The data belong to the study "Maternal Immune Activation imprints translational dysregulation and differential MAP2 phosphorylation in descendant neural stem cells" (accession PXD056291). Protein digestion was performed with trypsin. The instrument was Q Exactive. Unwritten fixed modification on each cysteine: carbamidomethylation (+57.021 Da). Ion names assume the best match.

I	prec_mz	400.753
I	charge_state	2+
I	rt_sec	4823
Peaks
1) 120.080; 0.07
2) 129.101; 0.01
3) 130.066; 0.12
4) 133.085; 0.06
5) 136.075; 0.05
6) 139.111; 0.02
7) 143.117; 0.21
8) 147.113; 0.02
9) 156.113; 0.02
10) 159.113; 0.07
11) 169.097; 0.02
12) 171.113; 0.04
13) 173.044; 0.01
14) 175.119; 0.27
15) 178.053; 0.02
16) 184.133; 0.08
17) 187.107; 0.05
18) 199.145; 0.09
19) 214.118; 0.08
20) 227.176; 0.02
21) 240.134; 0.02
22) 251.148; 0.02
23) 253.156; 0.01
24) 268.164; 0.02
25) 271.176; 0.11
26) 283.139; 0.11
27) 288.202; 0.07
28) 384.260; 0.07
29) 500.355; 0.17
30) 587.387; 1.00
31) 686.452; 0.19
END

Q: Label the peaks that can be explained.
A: y1 = 175.119 | int VV = 199.145 | b2 = 214.118 | y2-NH3 = 271.176 | y2 = 288.202 | y5 = 587.387 | y6 = 686.452

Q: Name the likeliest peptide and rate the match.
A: NVTVVLR
How sure: fairly high